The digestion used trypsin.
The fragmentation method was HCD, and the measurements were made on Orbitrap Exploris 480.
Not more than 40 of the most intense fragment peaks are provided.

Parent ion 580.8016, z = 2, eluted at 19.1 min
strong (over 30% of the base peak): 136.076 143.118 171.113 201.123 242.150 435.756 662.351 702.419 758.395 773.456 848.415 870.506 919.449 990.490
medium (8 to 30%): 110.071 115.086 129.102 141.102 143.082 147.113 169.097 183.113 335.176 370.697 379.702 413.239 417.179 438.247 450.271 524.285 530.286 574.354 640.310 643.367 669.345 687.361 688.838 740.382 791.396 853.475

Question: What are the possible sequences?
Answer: AVAAGEPDGFVK 99%

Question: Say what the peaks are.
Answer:
y1	147.113
y4	450.271
y6	662.351
y7	791.396
y8	848.415
y9	919.449
y10	990.490
b2	171.113
b3	242.150
y1-H2O	129.102
a2	143.118
AA-CO internal	115.086
AA internal	143.082
PDGF internal	417.179
Probably mixed in: EVLAHHAIPAGANLTVK, charge 3, m/z 581.00; its peaks: b4 413.239, y5 574.354, b6 687.361, y7 702.419, b7 758.395, y8 773.456, y9 870.506